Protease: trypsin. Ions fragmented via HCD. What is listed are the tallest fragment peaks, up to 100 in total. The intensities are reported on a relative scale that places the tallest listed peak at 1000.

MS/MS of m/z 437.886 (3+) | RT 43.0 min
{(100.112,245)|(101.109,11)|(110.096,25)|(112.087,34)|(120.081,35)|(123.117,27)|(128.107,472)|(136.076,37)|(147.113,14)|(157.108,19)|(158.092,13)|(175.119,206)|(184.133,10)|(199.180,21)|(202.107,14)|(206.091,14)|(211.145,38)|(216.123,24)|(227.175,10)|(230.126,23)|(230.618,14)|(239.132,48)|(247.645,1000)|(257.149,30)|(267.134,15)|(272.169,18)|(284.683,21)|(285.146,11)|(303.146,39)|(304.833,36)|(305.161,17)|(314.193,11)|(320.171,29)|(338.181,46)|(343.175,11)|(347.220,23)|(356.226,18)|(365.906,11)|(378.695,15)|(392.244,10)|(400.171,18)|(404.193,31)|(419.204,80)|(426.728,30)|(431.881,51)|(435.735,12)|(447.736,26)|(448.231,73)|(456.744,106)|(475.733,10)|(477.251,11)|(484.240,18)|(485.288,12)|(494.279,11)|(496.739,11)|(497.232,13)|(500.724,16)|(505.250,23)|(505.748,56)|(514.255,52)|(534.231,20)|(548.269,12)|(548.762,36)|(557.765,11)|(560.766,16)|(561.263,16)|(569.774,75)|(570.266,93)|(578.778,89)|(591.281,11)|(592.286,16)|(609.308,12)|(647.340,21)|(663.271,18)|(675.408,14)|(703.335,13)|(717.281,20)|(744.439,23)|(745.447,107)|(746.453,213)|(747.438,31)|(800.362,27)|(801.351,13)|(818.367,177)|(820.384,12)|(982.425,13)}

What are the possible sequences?
[+42.0106]-LEDFRDYRR
ID confidence: probable

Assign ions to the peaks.
112.09	immonium R-NH3
120.08	immonium F
128.11	a1
136.08	immonium Y
157.11	y1-H2O
158.09	y1-NH3
175.12	y1
239.13	y3-NH3++
247.65	y3++
257.15	a2
267.13	b2-H2O
285.15	b2
304.83	y6+++
305.16	y4++
314.19	y2-NH3
320.17	int. YR
343.18	y7+++
400.17	b3
419.20	int. DFR
431.88	precursor-H2O+++
447.74	y6-H2O++
448.23	y6-NH3++
456.74	y6++
477.25	y3-NH3
494.28	y3
505.25	y7-H2O++
505.75	y7-NH3++
514.26	y7++
534.23	int. DFRD
569.77	y8-H2O++
570.27	y8-NH3++
578.78	y8++
592.29	y4-NH3
609.31	y4
703.34	b5
800.36	b6-H2O
801.35	b6-NH3
818.37	b6